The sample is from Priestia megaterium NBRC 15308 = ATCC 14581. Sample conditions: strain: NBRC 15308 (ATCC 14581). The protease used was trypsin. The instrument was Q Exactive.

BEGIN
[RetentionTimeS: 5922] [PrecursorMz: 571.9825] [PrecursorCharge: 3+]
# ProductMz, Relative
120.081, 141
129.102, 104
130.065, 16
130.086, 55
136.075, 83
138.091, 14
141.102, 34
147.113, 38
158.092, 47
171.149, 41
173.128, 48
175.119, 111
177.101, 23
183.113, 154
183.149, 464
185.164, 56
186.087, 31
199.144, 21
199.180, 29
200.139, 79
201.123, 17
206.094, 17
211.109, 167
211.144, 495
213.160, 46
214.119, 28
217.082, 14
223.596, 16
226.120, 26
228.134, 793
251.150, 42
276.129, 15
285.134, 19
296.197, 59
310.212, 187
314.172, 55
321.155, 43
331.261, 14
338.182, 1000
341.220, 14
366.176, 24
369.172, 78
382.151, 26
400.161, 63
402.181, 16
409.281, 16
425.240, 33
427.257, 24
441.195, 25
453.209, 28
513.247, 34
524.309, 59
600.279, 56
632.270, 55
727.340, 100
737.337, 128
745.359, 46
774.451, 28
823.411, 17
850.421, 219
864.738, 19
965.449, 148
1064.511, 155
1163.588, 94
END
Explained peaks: immonium F at 120.081, immonium Y at 136.075, y1-NH3 at 158.092, internal-VV-CO at 171.149, y1 at 175.119, internal-IP-CO at 183.149, internal-LV-CO at 185.164, internal-VV at 199.144, a2 at 200.139, b2-NH3 at 211.109, internal-IP at 211.144, internal-LV at 213.160, b2 at 228.134, internal-IH at 251.150, internal-HF at 285.134, internal-PLV at 310.212, internal-VVD at 314.172, y2-NH3 at 321.155, y2 at 338.182, b3 at 341.220, internal-DIH at 366.176, y5²⁺ at 369.172, internal-HFD at 400.161, internal-PLVV at 409.281, internal-LVVD at 427.257, y3 at 453.209, internal-DIHF at 513.247, internal-PLVVD at 524.309, y4 at 600.279, y5 at 737.337, y6 at 850.421, y7 at 965.449, y8 at 1064.511, y9 at 1163.588
Sequence: INIPLVVDIHFDYR
Posterior probability: 99%
Mods: none | Formula: C81H124N20O21 | Mass error: +0.4 ppm | Matched intensity: 82% | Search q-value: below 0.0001 | Organism: Priestia megaterium | Observed mass: 1712.926 Da | Stretches of unproven order: I1-N2, P4-L5